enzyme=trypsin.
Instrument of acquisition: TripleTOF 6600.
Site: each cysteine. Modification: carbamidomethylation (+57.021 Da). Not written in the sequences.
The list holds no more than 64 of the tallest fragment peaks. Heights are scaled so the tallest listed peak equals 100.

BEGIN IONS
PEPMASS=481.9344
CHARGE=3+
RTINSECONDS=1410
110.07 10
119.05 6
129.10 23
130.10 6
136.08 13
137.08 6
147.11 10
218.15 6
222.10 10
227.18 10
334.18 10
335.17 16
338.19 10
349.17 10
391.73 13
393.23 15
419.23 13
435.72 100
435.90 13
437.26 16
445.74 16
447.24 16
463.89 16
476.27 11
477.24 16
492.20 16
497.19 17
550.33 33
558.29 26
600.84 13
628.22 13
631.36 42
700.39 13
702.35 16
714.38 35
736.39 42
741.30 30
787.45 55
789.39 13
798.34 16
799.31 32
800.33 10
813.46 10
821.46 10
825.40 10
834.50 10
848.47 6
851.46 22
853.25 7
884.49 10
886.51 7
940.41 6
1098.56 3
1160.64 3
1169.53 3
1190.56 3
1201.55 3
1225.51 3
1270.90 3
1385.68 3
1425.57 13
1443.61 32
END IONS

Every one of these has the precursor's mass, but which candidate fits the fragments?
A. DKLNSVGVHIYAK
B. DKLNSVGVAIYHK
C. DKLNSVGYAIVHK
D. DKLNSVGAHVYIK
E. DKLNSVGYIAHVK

Select B (DKLNSVGVAIYHK).

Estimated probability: 99%
Fragment matches: immonium H 110.07, y1-H2O 129.10, y1 147.11, y3 447.24, parent-NH3+++ 476.27, b5 558.29, y11++ 600.84, y5 631.36, b7 714.38, y7 787.45, b8 813.46, b9 884.49, y8 886.51, b11 1160.64